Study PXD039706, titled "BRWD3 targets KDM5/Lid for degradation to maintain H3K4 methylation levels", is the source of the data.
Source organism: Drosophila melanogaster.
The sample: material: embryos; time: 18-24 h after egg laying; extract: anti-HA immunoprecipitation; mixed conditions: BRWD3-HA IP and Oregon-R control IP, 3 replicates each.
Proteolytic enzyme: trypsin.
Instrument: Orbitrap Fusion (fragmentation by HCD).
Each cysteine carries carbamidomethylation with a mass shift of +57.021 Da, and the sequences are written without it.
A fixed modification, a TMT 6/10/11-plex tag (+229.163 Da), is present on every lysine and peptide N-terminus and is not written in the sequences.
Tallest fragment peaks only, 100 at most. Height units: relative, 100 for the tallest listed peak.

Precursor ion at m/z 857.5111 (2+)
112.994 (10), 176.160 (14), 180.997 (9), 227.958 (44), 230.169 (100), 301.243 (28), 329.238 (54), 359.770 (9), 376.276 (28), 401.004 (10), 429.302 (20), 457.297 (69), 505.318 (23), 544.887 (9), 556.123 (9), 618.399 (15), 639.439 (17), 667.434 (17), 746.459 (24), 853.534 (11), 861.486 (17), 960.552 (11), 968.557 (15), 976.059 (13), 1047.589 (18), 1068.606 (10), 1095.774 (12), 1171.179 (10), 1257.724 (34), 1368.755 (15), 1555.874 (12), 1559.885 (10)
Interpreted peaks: 376.276 is y1, 505.318 is y2, 618.399 is y3, 746.459 is y4, 861.486 is y5, 960.552 is y6, 1047.589 is y7, 1257.724 is y9, 329.238 is b1, 457.297 is b2, 667.434 is b4, 853.534 is b6, 968.557 is b7, 1368.755 is y10-17, 301.243 is a1, 429.302 is a2, 639.439 is a4, 230.169 is tag ion
Top hit: VQPLSVDQLEK, probability 0.99
Modified residues: only the fixed ones; Molecular formula: C71[13C]8H134N16[15N]2O23; Calculated mass: 1713.0078 Da; Bond coverage: 9 of 10; Neutral mass: 1713.008 Da